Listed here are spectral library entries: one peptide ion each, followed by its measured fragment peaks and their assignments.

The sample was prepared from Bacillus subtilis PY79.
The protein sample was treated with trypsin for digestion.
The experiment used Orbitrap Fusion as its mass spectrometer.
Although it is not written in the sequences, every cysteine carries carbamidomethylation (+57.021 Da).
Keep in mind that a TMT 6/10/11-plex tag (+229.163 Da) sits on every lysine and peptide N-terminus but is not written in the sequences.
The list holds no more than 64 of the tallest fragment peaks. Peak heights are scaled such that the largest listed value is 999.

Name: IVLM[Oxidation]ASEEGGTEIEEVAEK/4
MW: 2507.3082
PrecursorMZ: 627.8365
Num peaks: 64
102.055 196 imm. E
120.081 218
136.076 104
159.077 458
175.119 544
178.233 102
182.129 197
183.113 130
200.140 97
210.124 80
213.088 96
215.140 83
227.067 97
228.135 131
230.171 312 cleaved tag
241.083 103
242.114 173
243.135 119
252.098 90
259.093 101
259.272 659
270.109 598
290.147 84
327.131 78
341.219 89
376.277 639 y_1
382.126 205
399.152 484
403.231 181
442.324 187 b_2
505.320 445 y_2
512.237 94
516.316 148
527.377 97
555.408 485 b_3
576.357 610 y_3
600.312 92
602.326 83
613.332 118
630.359 603
675.425 162 y_4
689.360 281
702.444 522 b_4
743.443 999
748.302 132
767.343 102
773.481 208 b_5
802.443 114
804.468 78 y_5
842.505 155 b_6-H2O
856.527 834
858.443 176
860.514 101 b_6
913.477 97
933.510 114 y_6
967.559 91
971.533 216
985.570 986
989.556 124 b_7
1027.518 214
1045.548 206
1118.597 83 b_8
1236.640 190
1254.669 447 precursor++
Certainty: secure, 99%

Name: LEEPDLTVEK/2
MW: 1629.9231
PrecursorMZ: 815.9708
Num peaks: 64
101.071 10
110.071 66
120.081 23
136.076 95
175.119 45
176.160 56
178.237 10
188.160 42
213.087 28
230.171 408 cleaved tag
248.181 37
251.151 13
259.267 999
313.245 11
315.260 56 a_1
317.259 14
326.172 14 int(PDL)
343.255 66 b_1
345.198 47
376.277 172 y_1
409.209 17
413.228 15
433.299 10
444.303 41 a_2
472.299 113 b_2
473.332 17
475.345 11
505.320 58 y_2
526.310 10
561.275 37
573.347 61 a_3
601.343 111 b_3
604.390 34 y_3
663.373 18
690.318 66
705.439 34 y_4
733.361 24
751.433 11
761.356 142
762.441 12
773.381 12
813.424 84 b_5
818.523 44 y_5
846.449 29
848.424 12
873.473 14
874.442 105
926.511 21 b_6
982.525 36
987.528 23
1009.545 11 b_7-H2O
1027.558 19 b_7
1030.603 53 y_7
1058.564 12
1097.555 17
1127.623 11
1160.649 15
1256.672 15
1288.688 11 y_9
1289.691 12 y_9 isotope
1456.800 13
1473.816 91
1506.778 16
1837.914 11
Certainty: secure, 99%

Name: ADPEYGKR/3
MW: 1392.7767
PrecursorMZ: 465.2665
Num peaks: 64
102.055 14 imm. E
115.087 20
136.076 99 imm. Y
158.092 13 y_1-NH3
175.119 72 y_1
176.160 22
188.160 21
199.108 36 int(PE-CO)
201.134 15
227.103 46 int(PE)
230.170 171 cleaved tag
259.264 781
270.145 14
273.213 42 a_1
301.208 91 b_1
344.250 85
376.276 56
415.233 12
415.287 19 int(GK)
416.235 611 b_2
433.298 14
457.298 13
473.292 12
474.295 19
480.777 17 y_6-H2O++
481.270 33 y_6-NH3++
487.309 19
489.282 17
513.288 49 b_3
515.351 13 y_2-NH3
529.367 39
561.357 21
572.373 82 y_3-NH3
577.311 18
578.352 13 int(YGK)
594.332 46
596.358 14
614.336 61 a_4
642.331 117 b_4
658.410 24
659.413 57
692.430 29
735.436 107 y_4-NH3
749.396 21
752.463 282 y_4
803.408 93
805.398 13 b_5
820.429 265
849.430 22
864.479 36 y_5-NH3
879.444 18
881.502 30 y_5
942.539 15
961.530 12 y_6-NH3
978.559 999 y_6
1060.506 15
1076.560 15 y_7-NH3
1077.535 53
1079.532 50
1123.711 37
1164.622 19
1218.635 52
1235.657 172
1393.787 164 precursor
Certainty: secure, 99%

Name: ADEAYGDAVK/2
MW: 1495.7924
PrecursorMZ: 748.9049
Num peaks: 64
101.071 27
102.055 14 imm. E
110.072 143
120.081 33
136.076 28 imm. Y
138.055 45
156.077 257
175.119 32
176.160 38
186.088 13
188.160 37
209.104 34
226.083 15
227.115 77
230.171 286 cleaved tag
243.110 16
245.077 16
248.182 27
259.269 999
273.213 32 a_1
290.114 21
301.208 29 b_1
331.219 25
359.214 73
376.277 171 y_1
416.236 122 b_2
444.304 15
472.298 60
473.330 31
475.345 58 y_2
517.284 29 a_3
545.279 82 b_3
546.383 104 y_3
587.326 257
616.316 72 b_4
688.373 31
708.870 15
716.369 206
718.432 34 y_5
733.395 44
751.385 22 a_5
779.381 43 b_5
816.433 66
826.417 29
836.400 14 b_6
844.427 220
881.497 28 y_6
887.470 29
915.465 131
951.428 161 b_7
952.535 27 y_7
984.481 16
1001.511 28
1022.465 74 b_8
1029.507 135
1046.534 76
1081.574 24 y_8
1121.534 34 b_9
1129.569 40
1140.541 23
1157.566 130
1270.648 16
1321.644 23
1338.662 150
Certainty: secure, 99%

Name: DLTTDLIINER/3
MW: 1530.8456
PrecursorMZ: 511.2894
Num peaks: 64
102.055 18 imm. E
110.072 15
120.081 50
136.076 22
158.093 17 y_1-NH3
167.082 18
175.119 116 y_1
183.113 17
198.077 41
199.181 46 int(LI-CO)
201.124 29
217.083 20 int(TD)
227.176 19 int(LI)
228.135 21 int(IN)
230.171 77 cleaved tag
243.114 51
244.094 30 int(NE)
248.182 25
259.269 177
269.125 23
272.125 16
287.136 31 y_2-NH3
304.163 29 y_2
345.198 143 b_1
376.277 101
384.153 28
401.179 72 y_3-NH3
418.206 169 y_3
430.288 45 a_2
451.231 17
458.283 162 b_2
477.325 28
491.304 45
514.264 29 y_4-NH3
515.304 21
531.290 559 y_4
531.331 25 a_3
541.320 87 b_3-H2O
542.299 18
559.331 133 b_3
604.389 31
616.352 17
624.358 91
642.368 95 b_4-H2O
644.375 286 y_5
660.379 53 b_4
703.421 40
731.380 27
739.384 26
751.458 15
757.393 41 b_5-H2O
757.460 78 y_6
774.404 16
775.406 999 b_5
860.496 39 a_6
872.486 47 y_7
884.512 22
888.490 170 b_6
926.462 29
1001.573 17 b_7
1039.545 23
1084.593 100
1197.677 85
1344.747 16
Certainty: secure, 99%